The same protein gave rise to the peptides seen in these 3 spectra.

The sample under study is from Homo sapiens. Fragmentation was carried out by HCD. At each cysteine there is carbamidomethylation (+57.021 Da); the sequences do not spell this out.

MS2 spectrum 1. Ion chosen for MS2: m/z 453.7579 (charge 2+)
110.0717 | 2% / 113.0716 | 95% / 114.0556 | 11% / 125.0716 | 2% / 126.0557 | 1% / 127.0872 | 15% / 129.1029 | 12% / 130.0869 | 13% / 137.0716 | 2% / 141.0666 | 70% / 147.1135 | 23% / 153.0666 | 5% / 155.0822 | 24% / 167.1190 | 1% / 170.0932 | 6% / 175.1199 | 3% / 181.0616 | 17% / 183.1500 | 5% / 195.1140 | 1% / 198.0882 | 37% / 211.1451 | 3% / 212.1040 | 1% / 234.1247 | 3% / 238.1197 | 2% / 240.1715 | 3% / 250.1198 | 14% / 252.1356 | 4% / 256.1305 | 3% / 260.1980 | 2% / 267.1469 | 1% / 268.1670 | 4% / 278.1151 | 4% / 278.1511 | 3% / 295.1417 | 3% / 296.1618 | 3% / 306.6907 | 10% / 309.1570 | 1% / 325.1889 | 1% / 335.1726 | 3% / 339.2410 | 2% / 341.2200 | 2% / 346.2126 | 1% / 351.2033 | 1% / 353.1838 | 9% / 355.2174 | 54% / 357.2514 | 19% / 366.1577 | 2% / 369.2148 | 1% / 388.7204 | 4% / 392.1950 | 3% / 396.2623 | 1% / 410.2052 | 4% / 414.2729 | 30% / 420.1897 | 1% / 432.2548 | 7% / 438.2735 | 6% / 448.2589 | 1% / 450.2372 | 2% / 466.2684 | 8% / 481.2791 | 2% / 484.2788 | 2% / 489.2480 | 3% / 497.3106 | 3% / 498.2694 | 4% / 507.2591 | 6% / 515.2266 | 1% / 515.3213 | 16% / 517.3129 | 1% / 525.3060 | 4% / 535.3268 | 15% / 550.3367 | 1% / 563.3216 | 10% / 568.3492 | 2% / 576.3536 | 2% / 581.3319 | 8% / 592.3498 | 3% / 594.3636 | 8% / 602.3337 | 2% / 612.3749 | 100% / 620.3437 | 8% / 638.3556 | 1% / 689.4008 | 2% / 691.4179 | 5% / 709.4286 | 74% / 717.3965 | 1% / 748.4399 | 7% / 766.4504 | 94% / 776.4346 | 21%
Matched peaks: 147.1135 [y1 +K]; 260.1980 [y2 +I]; 357.2514 [y3 +P]; 414.2729 [y4 +G]; 515.3213 [y5 +T]; 612.3749 [y6 +P]; 306.6907 [y6++]; 709.4286 [y7 +P]; 355.2174 [y7++]; 766.4504 [y8 +G]; 141.0666 [b1 +[Carbamyl]-P]; 198.0882 [b2 +G]; 295.1417 [b3 +P]; 392.1950 [b4 +P]; 129.1029 [y1-H2O]; 130.0869 [y1-NH3]; 339.2410 [y3-H2O]; 396.2623 [y4-H2O]; 497.3106 [y5-H2O]; 594.3636 [y6-H2O]; 691.4179 [y7-H2O]; 346.2126 [y7-H2O++]; 748.4399 [y8-H2O]; 113.0716 [a1]; 170.0932 [a2]; 267.1469 [a3]; 127.0872 [internal GP-CO]; 155.0822 [internal GP]; 167.1190 [internal PP-CO]; 183.1500 [internal PI-CO]; 195.1140 [internal PP]; 211.1451 [internal PI]; 238.1197 [internal PTG-H2O]; 252.1356 [internal GPP]; 256.1305 [internal PTG]; 268.1670 [internal GPI]; 278.1511 [internal PPT-H2O]; 296.1618 [internal PPT]; 353.1838 [internal GPPT]; 369.2148 [internal TGPI]; 450.2372 [internal PPTGP]; 466.2684 [internal PTGPI]; 563.3216 [internal PPTGPI]
Best candidate: [Carbamyl]-PGPPTGPIK
Certainty: confident
Lower-ranked matches: n/a

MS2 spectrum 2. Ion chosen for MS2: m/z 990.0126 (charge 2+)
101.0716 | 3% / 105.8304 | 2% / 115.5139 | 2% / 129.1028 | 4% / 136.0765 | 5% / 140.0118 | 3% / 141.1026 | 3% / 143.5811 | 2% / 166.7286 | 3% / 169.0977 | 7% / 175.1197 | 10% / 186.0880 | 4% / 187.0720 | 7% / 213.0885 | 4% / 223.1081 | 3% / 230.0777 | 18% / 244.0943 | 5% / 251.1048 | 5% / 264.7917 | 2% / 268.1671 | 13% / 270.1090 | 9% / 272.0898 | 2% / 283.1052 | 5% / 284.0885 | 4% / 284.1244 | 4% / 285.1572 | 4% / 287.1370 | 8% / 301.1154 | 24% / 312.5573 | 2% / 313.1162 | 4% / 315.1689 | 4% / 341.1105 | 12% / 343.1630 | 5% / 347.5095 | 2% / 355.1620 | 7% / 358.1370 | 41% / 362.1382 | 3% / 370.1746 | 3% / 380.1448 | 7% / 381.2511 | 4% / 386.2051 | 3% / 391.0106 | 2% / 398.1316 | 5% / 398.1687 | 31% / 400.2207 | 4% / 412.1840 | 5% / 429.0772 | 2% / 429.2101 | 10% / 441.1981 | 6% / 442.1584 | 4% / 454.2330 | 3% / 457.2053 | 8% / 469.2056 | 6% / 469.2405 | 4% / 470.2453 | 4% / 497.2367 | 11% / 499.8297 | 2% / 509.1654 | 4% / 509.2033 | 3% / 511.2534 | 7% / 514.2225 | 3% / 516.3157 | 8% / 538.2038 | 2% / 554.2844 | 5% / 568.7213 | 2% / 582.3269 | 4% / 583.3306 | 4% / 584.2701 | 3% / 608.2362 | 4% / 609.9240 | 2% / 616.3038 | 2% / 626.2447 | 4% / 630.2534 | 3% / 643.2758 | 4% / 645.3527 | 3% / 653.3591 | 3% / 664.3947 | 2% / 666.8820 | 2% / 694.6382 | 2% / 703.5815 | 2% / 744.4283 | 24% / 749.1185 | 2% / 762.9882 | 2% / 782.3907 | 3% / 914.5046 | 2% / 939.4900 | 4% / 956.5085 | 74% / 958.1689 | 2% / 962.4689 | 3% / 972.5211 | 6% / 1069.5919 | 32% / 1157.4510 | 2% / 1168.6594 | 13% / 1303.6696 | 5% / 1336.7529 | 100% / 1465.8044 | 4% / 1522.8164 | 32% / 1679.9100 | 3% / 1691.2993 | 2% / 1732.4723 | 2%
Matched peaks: 175.1197 [y1 +R]; 516.3157 [y4 +IVE]; 645.3527 [y5 +E]; 744.4283 [y6 +V]; 956.5085 [y8 +PD]; 1069.5919 [y9 +I]; 1168.6594 [y10 +V]; 1336.7529 [y12 +PA]; 1465.8044 [y13 +E]; 1522.8164 [y14 +G]; 230.0777 [b2 +ND]; 301.1154 [b3 +A]; 358.1370 [b4 +G]; 457.2053 [b5 +V]; 514.2225 [b6 +G]; 643.2758 [b7 +E]; 287.1370 [y2-NH3]; 386.2051 [y3-NH3]; 939.4900 [y8-NH3]; 283.1052 [b3-H2O]; 284.0885 [b3-NH3]; 341.1105 [b4-NH3]; 626.2447 [b7-NH3]; 429.2101 [a5]; 141.1026 [internal PA-CO]; 169.0977 [internal PA]; 187.0720 [internal DA]; 213.0885 [internal PD]; 244.0943 [internal DAG]; 268.1671 [internal PAV]; 284.1244 [internal GEP]; 285.1572 [internal AGVG]; 343.1630 [internal DAGV]; 355.1620 [internal GEPA]; 381.2511 [internal PAVI]; 441.1981 [internal PDVE]; 554.2844 [internal PDVEI]
Best candidate: NDAGVGEPAVIPDVEIVER
Certainty: confident
Lower-ranked matches: n/a

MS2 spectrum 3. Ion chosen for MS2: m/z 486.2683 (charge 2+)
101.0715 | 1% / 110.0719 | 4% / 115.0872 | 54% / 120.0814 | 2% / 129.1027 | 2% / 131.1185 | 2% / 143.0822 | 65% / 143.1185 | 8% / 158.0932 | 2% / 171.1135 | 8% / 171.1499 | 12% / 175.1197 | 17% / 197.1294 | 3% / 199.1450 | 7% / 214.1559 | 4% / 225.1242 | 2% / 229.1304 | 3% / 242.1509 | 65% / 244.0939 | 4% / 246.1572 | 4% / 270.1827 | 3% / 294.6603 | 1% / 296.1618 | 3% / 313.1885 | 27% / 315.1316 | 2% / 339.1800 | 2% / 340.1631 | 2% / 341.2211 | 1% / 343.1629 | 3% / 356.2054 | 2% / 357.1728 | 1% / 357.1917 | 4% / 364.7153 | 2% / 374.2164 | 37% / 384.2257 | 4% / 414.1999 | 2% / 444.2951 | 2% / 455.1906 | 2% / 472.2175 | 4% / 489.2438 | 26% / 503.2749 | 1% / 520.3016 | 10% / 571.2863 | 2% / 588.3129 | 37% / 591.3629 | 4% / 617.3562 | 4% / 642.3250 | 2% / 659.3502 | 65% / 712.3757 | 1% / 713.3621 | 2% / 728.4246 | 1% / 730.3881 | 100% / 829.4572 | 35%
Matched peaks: 175.1197 [y1 +R]; 246.1572 [y2 +A]; 374.2164 [y3 +Q]; 489.2438 [y4 +D]; 588.3129 [y5 +V]; 294.6603 [y5++]; 659.3502 [y6 +A]; 730.3881 [y7 +A]; 829.4572 [y8 +V]; 143.0822 [b1 +[Carbamyl]-V]; 242.1509 [b2 +V]; 313.1885 [b3 +A]; 384.2257 [b4 +A]; 158.0932 [y1-NH3]; 229.1304 [y2-NH3]; 356.2054 [y3-H2O]; 357.1917 [y3-NH3]; 472.2175 [y4-NH3]; 571.2863 [y5-NH3]; 642.3250 [y6-NH3]; 712.3757 [y7-H2O]; 713.3621 [y7-NH3]; 115.0872 [a1]; 214.1559 [a2]; 143.1185 [internal VA-CO]; 171.1135 [internal VA]; 244.0939 [internal DQ]; 315.1316 [internal DQA]; 341.2211 [internal VAAV]; 343.1629 [internal VDQ]; 414.1999 [internal AVDQ]; 101.0715 [imm. Q]
Best candidate: [Carbamyl]-VVAAVDQAR
Certainty: confident
Lower-ranked matches: n/a

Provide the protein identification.
Titin (TTN, Q8WZ42).